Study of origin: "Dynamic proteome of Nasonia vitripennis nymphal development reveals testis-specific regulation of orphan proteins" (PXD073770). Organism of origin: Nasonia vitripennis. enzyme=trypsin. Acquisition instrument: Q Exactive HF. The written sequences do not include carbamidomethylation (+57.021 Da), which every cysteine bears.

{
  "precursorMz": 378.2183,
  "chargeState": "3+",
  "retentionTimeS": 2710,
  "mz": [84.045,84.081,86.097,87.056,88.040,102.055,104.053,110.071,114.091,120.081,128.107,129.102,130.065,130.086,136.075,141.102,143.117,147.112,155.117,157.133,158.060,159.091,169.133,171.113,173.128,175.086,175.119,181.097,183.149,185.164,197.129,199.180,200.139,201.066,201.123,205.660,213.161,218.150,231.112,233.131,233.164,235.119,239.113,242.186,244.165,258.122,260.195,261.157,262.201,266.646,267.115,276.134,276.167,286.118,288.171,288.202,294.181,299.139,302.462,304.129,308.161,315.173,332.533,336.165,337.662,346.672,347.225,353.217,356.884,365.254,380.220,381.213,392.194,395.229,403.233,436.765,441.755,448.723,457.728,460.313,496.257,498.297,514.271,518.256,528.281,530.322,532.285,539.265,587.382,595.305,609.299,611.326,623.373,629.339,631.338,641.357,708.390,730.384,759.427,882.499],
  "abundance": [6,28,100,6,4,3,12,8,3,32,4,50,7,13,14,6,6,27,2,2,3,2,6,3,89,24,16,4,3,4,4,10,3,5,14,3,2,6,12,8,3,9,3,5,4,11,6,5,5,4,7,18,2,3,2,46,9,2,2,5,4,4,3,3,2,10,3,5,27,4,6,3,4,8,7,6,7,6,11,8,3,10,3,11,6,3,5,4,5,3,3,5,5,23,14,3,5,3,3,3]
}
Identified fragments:
| m/z | ion |
|---|---|
| 175.119 | y1 +R |
| 288.202 | y2 +I |
| 403.233 | y3 +D |
| 518.256 | y4 +D |
| 631.338 | y5 +I |
| 759.427 | y6 +K |
| 380.220 | y6 2+ |
| 436.765 | y7 2+ +L |
| 197.129 | b2-CH4SO |
| 233.131 | a2 |
| 356.884 | prec-CH4SO 3+ |
| 84.081 | immonium K-NH3 |
| 86.097 | immonium L/I |
| 88.040 | immonium D |
| 104.053 | immonium M |
Leading candidate: M[+15.9949]ILKIDDIR
Match confidence: 99%
Modifications: oxidation on M1
Chemical formula: C49H89N13O15S
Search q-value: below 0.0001
From protein: T-complex protein 1 subunit epsilon (100115898, A0A7M7G6V9)
Residues: 527-535
Precursor neutral mass: 1131.633 Da
Residues whose order the peaks leave open: M1-I2